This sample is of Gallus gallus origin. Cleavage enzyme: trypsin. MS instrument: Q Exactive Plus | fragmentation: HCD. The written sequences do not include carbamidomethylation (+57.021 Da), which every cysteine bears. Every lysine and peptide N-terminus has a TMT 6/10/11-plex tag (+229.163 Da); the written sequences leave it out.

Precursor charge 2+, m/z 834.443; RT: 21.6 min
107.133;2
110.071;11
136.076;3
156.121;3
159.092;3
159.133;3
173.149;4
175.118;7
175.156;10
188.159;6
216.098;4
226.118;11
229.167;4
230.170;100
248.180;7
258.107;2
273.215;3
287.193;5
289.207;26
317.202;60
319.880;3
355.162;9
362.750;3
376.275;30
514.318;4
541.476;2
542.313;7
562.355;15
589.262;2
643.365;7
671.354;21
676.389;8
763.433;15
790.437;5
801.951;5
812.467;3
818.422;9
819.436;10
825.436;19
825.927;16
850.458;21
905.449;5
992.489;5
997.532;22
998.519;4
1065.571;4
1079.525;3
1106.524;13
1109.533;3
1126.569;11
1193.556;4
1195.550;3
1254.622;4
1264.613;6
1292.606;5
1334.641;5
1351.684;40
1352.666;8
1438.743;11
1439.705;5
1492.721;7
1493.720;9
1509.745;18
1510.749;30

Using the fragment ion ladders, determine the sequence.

Precursor m/z 834.443 at 2+ works out to 1666.871 Da neutral mass.

y series read C-terminus first; origin at water plus a proton (19.018):
y1 376.275: +357.257 = K(+229.16)
y2 562.355: +186.080 = W
y3 676.389: +114.034 = N
y4 763.433: +87.044 = S
y5 850.458: +87.025 = S
y6 997.532: +147.074 = F
y7 1126.569: +129.037 = E
y8 1254.622: +128.053 = Q
y9 1351.684: +97.062 = P
Intact peptide (MH+) less the final y ion: 316.19 = S with the terminal +229.16

b series, read from the N-terminus, beginning at a proton (1.007):
b1 317.202: +316.195 = S with the terminal +229.16
b3 542.313: +225.111 = tentatively P + Q, order unknown
b4 671.354: +129.041 = E
b5 818.422: +147.068 = F
b6 905.449: +87.027 = S
b7 992.489: +87.040 = S
b8 1106.524: +114.035 = N
b9 1292.606: +186.082 = W
Subtract the last b ion from the whole peptide (MH+, less water): 357.26 = K(+229.16)

So the match is SPQEFSSNWK, and its mass works out to 1666.872 Da.

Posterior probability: 99%
Fragment matches: 159.092 is imm(W); 226.118 is int. PQ; 230.170 is intact tag; 258.107 is int. QE; 289.207 is a1; 317.202 is b1; 355.162 is int. PQE; 376.275 is y1; 514.318 is a3; 542.313 is b3; 562.355 is y2; 589.262 is int. PQEFS; 671.354 is b4; 676.389 is y3; 763.433 is y4; 818.422 is b5; 825.436 is prec-H2O++; 825.927 is prec-NH3++; 850.458 is y5; 905.449 is b6; 992.489 is b7; 997.532 is y6; 1106.524 is b8; 1109.533 is y7-NH3; 1126.569 is y7; 1254.622 is y8; 1264.613 is a9; 1292.606 is b9; 1334.641 is y9-NH3; 1351.684 is y9